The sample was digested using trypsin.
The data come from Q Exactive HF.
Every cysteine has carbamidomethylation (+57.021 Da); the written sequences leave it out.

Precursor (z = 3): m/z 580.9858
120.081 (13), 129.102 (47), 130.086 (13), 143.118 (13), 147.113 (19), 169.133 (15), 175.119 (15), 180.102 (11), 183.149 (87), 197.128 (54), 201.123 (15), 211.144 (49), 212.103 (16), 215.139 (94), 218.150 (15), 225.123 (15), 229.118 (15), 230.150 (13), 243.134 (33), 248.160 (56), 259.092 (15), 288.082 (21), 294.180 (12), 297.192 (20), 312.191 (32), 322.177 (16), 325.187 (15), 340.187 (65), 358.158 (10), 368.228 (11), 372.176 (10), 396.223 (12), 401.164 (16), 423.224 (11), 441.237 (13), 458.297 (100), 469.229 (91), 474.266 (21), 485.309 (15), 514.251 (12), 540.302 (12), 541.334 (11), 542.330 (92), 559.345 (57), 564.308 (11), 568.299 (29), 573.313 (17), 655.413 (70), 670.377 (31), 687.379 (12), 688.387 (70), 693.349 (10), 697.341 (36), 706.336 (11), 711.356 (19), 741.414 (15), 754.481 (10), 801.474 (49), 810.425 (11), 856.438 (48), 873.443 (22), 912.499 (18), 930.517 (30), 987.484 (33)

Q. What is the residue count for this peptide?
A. A total of 17 residues.

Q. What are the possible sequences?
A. DGDLLKVDMVLGGPIAK
Confidence: 90%

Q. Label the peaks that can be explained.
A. 147.113 [y1], 218.150 [y2], 485.309 [y5], 542.330 [y6], 655.413 [y7], 754.481 [y8], 288.082 [b3], 401.164 [b4], 514.251 [b5], 741.414 [b7], 856.438 [b8], 987.484 [b9], 129.102 [y1-H2O], 130.086 [y1-NH3], 201.123 [y2-NH3], 212.103 [GGP internal], 325.187 [LGGP internal]
Apparently also in the isolation window: ELPLEEVEIETPITK, 3+, precursor 580.65. Ions: 243.134 [b2], 248.160 [y2], 340.187 [b3], 458.297 [y4], 559.345 [y5], 688.387 [y6], 711.356 [b6], 801.474 [y7], 810.425 [b7], 930.517 [y8]